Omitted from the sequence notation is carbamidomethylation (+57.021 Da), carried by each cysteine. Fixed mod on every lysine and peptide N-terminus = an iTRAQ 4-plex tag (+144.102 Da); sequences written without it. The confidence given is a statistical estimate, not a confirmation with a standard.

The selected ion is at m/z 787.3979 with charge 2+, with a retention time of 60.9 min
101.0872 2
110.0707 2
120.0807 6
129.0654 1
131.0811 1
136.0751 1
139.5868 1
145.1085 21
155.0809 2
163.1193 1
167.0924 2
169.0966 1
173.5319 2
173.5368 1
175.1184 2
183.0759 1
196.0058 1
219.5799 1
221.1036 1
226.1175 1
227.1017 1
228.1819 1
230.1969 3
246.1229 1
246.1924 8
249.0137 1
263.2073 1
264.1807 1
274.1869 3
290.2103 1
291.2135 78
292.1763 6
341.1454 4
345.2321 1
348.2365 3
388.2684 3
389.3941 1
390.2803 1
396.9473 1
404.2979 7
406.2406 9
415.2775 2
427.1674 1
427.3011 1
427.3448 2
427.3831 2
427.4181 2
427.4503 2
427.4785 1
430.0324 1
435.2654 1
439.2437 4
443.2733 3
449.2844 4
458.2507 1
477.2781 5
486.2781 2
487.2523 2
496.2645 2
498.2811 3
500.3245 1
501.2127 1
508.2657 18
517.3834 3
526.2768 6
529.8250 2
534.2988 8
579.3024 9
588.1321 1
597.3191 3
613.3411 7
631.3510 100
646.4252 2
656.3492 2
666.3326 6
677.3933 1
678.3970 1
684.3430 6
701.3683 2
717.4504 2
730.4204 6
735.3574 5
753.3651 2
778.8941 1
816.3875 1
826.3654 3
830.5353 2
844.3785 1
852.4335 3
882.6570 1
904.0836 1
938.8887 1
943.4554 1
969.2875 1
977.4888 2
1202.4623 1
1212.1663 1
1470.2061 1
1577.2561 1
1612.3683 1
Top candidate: FFSASCVPGADK
Confidence in the match: high, 99%
Modifications: only the fixed ones | Mass error: -2.4 ppm | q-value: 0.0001 | From protein: Lactotransferrin (LTF, P02788) | Observed mass: 1572.781 Da | Order not fixed by the main ion series: none
Ions assigned: [(120.08, "imm(F)"), (129.07, "int GA"), (145.11, "tag ion"), (155.08, "int PG"), (226.12, "int PGA"), (264.18, "a1"), (274.19, "y1-NH3"), (291.21, "y1"), (292.18, "b1"), (341.15, "int PGAD"), (406.24, "y2"), (439.24, "b2"), (477.28, "y3"), (498.28, "a3"), (508.27, "b3-H2O"), (526.28, "b3"), (534.30, "y4"), (579.30, "b4-H2O"), (597.32, "b4"), (613.34, "y5-H2O"), (631.35, "y5"), (656.35, "a5"), (666.33, "b5-H2O"), (684.34, "b5"), (730.42, "y6"), (778.89, "precursor-NH3++"), (826.37, "b6-H2O"), (844.38, "b6"), (943.46, "b7"), (977.49, "y8")]

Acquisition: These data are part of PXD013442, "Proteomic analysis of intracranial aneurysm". The sample was taken from Homo sapiens. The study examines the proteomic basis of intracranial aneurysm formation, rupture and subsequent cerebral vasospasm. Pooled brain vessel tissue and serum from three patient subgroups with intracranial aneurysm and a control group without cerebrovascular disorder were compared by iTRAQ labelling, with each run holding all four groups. Pooled tissue disrupted in liquid nitrogen, lysed in 0.5% SDS/100 mM TEAB, BCA assay; serum pooled and depleted with MARS-14 column; iTRAQ labelling; LC-MS/MS on LTQ Orbitrap. The proteins were cleaved with trypsin. The mass spectrometer used was LTQ Orbitrap, with HCD as the fragmentation method.